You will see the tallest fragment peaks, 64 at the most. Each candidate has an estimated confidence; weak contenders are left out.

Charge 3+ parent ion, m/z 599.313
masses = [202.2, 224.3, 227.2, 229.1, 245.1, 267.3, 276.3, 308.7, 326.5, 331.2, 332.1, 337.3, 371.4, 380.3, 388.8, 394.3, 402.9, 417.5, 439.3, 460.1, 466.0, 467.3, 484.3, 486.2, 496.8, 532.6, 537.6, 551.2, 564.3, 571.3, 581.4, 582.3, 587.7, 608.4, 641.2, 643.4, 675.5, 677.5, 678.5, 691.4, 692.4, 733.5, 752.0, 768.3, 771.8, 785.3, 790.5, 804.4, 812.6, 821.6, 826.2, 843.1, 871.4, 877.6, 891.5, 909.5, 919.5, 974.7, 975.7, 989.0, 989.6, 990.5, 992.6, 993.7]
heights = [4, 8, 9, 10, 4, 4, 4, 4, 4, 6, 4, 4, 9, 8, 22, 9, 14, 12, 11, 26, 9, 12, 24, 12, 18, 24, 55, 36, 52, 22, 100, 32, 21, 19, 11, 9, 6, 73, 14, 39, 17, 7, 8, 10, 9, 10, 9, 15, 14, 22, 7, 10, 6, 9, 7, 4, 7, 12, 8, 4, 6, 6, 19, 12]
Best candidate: K[+8.0142]GYGYNIDSLLDFFK[+8.0142]
Est. probability: 99%
Alternative assignments: nothing close
Intensity explained: 34%; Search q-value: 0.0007; Protein match: Redox-sensing transcriptional repressor Rex (rex, A6QIP3); Protein positions: 62-76; Species: Staphylococcus aureus; Precursor neutral mass: 1794.917 Da; Order not fixed by the main ion series: K1-N6, D12-K15
Annotated peaks: b7++ at 402.9, y7++ at 439.3, y8++ at 496.8, y4 at 564.3, y5 at 677.5, y5 isotope at 678.5, b6 at 691.4, b6 isotope at 692.4, y6 at 790.5, b7 at 804.4, b14-H2O++ at 812.6, b14++ or y14-H2O++ at 821.6, y7 at 877.6, b8 at 919.5, y8 at 992.6, y8 isotope at 993.7

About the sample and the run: Species of origin: Staphylococcus aureus subsp. aureus str. Newman. Sample conditions: strain: Newman; material: cells; medium: chemically defined medium without methionine; treatment: methionine addition after methionine deprivation; dose: 10 mM methionine. The peptides come from proteins digested with trypsin. The fragment scans are low resolution (about ±0.5 m/z).